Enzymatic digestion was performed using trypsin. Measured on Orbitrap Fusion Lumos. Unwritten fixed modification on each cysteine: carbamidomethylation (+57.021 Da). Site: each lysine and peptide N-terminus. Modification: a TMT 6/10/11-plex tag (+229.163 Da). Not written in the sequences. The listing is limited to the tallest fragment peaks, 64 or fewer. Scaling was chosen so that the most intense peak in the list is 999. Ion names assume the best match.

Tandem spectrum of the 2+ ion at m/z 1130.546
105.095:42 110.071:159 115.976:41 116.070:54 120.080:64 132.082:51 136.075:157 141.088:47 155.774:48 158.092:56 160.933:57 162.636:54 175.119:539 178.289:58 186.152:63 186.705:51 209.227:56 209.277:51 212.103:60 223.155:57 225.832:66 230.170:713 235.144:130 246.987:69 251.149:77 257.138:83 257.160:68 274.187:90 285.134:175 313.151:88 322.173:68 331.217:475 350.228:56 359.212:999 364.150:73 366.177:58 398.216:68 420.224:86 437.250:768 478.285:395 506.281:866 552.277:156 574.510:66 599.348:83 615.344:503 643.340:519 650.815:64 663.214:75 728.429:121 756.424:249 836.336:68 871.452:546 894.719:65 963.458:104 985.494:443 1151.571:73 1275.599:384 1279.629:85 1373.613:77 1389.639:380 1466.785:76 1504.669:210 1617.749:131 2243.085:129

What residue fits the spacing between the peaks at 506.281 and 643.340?
The difference is 137.059, which corresponds to histidine (H), residue mass 137.059.

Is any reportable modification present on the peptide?
No, there is none to report.

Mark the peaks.
110.071 = Imm-H; 120.080 = Imm-F; 136.075 = Imm-Y; 158.092 = y1-NH3+; 175.119 = y1+; 212.103 = NP internal; 223.155 = HL-CO internal; 230.170 = tag ion; 251.149 = HL internal; 257.138 = FH-CO internal; 257.160 = y2-NH3+; 274.187 = y2+; 285.134 = FH internal; 313.151 = PSQ internal; 331.217 = a1+; 359.212 = b1+; 364.150 = FTD internal; 366.177 = HLD internal; 398.216 = FHL internal; 420.224 = y3-NH3+; 437.250 = y3+; 478.285 = a2+; 506.281 = b2+; 552.277 = y4+; 615.344 = a3+; 643.340 = b3+; 728.429 = a4+; 756.424 = b4+; 871.452 = b5+; 963.458 = y7+; 985.494 = b6+; 1151.571 = b8-H2O+; 1275.599 = y10+; 1279.629 = b9-H2O+; 1389.639 = y11+; 1504.669 = y12+; 1617.749 = y13+

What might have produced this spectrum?
EFHLDNPSQYFTDYVR (99%)

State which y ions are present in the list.
y1, y2, y3, y4, y7, y10, y11, y12 and y13.

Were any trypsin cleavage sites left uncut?
No missed sites.

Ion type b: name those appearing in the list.
b1, b2, b3, b4, b5 and b6.

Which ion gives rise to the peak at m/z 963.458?
The m/z 963.458 peak is y7+, meaning the last 7 residues (YFTDYVR), charge 1+.